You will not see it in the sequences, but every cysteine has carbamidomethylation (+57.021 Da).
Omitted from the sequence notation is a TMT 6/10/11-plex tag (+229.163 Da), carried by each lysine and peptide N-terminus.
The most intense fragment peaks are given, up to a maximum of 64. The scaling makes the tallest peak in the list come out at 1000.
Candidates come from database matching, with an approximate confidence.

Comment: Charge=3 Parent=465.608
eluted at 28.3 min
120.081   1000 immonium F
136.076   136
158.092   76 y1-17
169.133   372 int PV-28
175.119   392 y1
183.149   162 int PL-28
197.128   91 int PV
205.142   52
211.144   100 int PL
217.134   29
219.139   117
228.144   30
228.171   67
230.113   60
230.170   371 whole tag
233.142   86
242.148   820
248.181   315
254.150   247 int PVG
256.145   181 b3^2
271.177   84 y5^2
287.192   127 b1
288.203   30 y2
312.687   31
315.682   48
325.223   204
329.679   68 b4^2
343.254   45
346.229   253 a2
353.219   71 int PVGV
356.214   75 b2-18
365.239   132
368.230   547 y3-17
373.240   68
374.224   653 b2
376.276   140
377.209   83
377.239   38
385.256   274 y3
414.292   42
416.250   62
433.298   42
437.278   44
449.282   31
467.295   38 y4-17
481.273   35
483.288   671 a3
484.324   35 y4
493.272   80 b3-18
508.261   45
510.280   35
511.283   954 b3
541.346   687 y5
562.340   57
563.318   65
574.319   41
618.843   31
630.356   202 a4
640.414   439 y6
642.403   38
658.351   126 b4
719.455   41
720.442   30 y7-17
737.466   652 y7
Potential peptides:
* GSHFPVGVPLR [99%]
PTMs: only the fixed ones
Formula: C62[13C]4H104N17[15N]O15
Calculated monoisotopic mass: 1393.8033 Da
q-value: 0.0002
From protein: Pleckstrin homology domain containing A5 (Plekha5, E9PTG5)
Position in protein: 1007-1017
Organism: Rattus norvegicus
Measured neutral mass: 1393.802 Da
Residues whose order the peaks leave open: none

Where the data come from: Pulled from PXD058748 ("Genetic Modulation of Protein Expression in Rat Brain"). The sample was taken from Rattus norvegicus. Sample details: material: whole brain. The digesting enzyme was trypsin. Instrument and fragmentation method: Orbitrap Fusion, HCD.